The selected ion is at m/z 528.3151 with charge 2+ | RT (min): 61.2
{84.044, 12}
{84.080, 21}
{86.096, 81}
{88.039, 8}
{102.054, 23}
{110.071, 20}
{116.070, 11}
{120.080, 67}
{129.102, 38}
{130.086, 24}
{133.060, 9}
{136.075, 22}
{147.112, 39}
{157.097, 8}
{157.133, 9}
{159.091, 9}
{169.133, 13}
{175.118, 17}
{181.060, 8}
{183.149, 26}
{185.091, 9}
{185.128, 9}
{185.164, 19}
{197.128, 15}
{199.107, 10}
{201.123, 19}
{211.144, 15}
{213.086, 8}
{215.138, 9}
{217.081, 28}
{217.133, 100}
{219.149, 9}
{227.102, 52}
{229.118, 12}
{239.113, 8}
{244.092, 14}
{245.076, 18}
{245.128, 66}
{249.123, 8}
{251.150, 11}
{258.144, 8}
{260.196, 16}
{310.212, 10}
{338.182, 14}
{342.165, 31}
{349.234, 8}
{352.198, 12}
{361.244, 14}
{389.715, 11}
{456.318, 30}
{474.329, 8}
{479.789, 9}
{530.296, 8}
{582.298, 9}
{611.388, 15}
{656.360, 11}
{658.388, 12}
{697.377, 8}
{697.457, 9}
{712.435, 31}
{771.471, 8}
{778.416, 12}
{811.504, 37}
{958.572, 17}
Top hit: PFVTHLTLK [confident]
Mass error: -1.8 ppm
Matched intensity: 60%
Bonds covered: 8 of 8
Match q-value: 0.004
Precursor neutral mass: 1054.616 Da
Termini: one end was not made by the enzyme
Fragment annotation:
mz,ion
147.112,y1
260.196,y2
361.244,y3
474.329,y4
611.388,y5
712.435,y6
811.504,y7
958.572,y8
479.789,y8++
245.128,b2
582.298,b5
129.102,y1-H2O
130.086,y1-NH3
456.318,y4-H2O
778.416,b7-H2O
389.715,b7-H2O++
217.133,a2
197.128,int(LT-H2O)
201.123,int(VT)
215.138,int(LT)
239.113,int(TH)
251.150,int(HL)
338.182,int(VTH)
352.198,int(THL)
84.080,Imm-K-NH3
86.096,Imm-L/I
110.071,Imm-H
120.080,Imm-F

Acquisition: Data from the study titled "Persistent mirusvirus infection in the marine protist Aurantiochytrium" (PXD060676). Sample conditions: organism: Aurantiochytrium limacinum; strain: ATCC MYA-1381. Proteins were proteolysed with trypsin. The measurements used Orbitrap Fusion Lumos as the mass spectrometer and HCD for fragmentation.